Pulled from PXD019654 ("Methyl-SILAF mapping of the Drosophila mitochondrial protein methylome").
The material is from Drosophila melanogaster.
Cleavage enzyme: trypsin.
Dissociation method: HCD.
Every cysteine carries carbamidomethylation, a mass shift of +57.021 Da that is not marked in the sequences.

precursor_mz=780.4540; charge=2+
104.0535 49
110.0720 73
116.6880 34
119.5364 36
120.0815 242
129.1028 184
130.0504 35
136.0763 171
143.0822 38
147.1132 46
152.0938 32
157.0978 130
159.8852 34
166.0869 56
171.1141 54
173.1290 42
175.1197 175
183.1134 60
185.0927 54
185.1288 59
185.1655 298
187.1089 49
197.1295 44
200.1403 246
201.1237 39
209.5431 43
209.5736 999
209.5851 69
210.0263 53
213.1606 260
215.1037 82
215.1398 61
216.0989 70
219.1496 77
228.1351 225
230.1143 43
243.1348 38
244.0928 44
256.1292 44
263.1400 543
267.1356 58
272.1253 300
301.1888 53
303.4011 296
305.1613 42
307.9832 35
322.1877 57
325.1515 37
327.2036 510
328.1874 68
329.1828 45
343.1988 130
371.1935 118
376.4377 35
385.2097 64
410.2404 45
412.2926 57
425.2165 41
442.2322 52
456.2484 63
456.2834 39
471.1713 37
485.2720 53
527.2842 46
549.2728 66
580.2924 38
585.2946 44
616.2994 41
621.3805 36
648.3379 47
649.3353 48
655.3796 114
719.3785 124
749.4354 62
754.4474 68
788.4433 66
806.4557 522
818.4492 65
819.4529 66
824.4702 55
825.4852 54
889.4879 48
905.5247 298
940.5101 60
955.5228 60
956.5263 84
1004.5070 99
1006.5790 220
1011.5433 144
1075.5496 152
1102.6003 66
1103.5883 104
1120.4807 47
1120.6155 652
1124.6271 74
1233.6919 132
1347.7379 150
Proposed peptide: VININTVGTFNVIR
Posterior probability: 0.99
Molecular formula: C70H118N20O20 | Monoisotopic mass: 1558.8831 Da | Share of listed intensity explained: 36% | Backbone bonds with an ion: 8 of 13 | Observed mass: 1558.893 Da
Assignments:
175.1197  y1
749.4354  y6
806.4557  y7
905.5247  y8
1006.5790  y9
1120.6155  y10
1233.6919  y11
1347.7379  y12
213.1606  b2
327.2036  b3
655.3796  b6
754.4474  b7
788.4433  y7-H2O
1102.6003  y10-H2O
1103.5883  y10-NH3
185.1655  a2
329.1828  INT internal
120.0815  F immonium